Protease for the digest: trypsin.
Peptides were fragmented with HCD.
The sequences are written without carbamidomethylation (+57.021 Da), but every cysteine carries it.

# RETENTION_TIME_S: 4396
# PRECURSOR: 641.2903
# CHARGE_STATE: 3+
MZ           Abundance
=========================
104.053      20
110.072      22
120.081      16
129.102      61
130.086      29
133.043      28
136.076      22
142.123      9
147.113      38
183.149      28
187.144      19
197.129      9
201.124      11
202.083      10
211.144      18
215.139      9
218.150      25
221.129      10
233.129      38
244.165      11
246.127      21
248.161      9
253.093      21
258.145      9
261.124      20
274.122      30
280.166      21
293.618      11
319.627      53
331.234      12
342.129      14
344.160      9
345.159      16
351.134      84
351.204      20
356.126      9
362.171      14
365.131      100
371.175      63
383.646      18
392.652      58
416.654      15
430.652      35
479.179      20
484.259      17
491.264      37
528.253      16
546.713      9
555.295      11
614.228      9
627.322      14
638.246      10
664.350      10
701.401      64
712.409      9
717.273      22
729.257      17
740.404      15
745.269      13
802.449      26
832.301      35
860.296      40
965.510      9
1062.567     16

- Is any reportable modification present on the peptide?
  No, none.

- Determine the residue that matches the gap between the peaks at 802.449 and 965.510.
  The gap is 163.061, which matches tyrosine (Y), residue mass 163.063.

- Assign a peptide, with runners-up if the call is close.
  #1 DHRCCMPYTPICIAK, probability 99%

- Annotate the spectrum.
  104.053 [immonium M]; 110.072 [immonium H]; 129.102 [y1-H2O]; 130.086 [y1-NH3]; 133.043 [immonium C(cam)]; 136.076 [immonium Y]; 147.113 [y1]; 201.124 [y2-NH3]; 218.150 [y2]; 253.093 [b2]; 331.234 [y3]; 344.160 [int. PYT-H2O]; 345.159 [int. CIA]; 351.204 [y6²⁺]; 356.126 [b5-H2O²⁺]; 362.171 [int. PYT]; 365.131 [b5²⁺]; 371.175 [int. PIC]; 430.652 [b6²⁺]; 479.179 [b7²⁺]; 484.259 [int. PICI]; 491.264 [y4]; 555.295 [int. PICIA]; 614.228 [int. HRCC]; 701.401 [y6]; 729.257 [b5]; 802.449 [y7]; 832.301 [a6]; 860.296 [b6]; 965.510 [y8]; 1062.567 [y9]

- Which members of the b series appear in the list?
  b2, b5, b6 and b7.

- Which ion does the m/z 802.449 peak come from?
  Identity of m/z 802.449: y7 - the last 7 residues (TPICIAK), charge 1+.

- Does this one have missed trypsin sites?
  Missed sites: 1, after R3.